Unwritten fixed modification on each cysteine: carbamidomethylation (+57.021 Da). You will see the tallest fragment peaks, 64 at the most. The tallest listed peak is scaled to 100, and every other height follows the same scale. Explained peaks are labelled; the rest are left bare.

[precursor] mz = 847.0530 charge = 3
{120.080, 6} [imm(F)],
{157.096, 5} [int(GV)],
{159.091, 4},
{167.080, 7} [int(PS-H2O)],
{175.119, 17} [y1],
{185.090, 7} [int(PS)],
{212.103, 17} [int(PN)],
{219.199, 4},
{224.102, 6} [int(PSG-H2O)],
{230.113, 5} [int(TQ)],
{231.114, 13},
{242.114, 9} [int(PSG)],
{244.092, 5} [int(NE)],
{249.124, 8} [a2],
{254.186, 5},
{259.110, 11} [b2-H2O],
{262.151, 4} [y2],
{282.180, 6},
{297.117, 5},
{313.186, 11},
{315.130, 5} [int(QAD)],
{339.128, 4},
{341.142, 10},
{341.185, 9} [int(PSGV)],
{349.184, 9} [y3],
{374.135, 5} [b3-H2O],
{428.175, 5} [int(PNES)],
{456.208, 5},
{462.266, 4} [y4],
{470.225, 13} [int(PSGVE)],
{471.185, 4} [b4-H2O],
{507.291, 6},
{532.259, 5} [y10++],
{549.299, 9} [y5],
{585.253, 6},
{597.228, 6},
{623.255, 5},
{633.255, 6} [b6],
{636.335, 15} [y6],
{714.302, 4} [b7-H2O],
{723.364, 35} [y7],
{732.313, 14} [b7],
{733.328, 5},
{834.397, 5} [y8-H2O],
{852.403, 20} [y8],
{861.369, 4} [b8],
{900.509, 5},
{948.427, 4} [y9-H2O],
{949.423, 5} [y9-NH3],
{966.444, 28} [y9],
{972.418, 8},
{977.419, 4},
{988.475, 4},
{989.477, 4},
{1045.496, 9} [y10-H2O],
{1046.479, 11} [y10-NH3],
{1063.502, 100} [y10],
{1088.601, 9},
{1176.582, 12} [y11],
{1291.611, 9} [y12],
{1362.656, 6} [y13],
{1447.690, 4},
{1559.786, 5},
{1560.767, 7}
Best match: EFDPSGVESTQADLPNESSSLSSR (almost certain)
Modifications: none
Molecular formula: C104H163N29O45
Theoretical neutral mass: 2538.1358 Da
Error: +0.5 ppm
Backbone bonds with an ion: 16 of 23
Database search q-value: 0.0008
Order not shown by the fragments: E1-G6, S9-Q11

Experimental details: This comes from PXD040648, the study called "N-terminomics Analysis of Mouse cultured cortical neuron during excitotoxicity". The sample is from Mus musculus. Experimental condition: strain: C57BL/6; material: primary cortical neurons (embryonic, 7 days in vitro); medium: neurobasal medium with B27; extract: N-terminal peptide enrichment (TAILS); fraction: fraction 1. Protease used: trypsin. For these measurements the instrument was LTQ Orbitrap and fragmentation was done by HCD.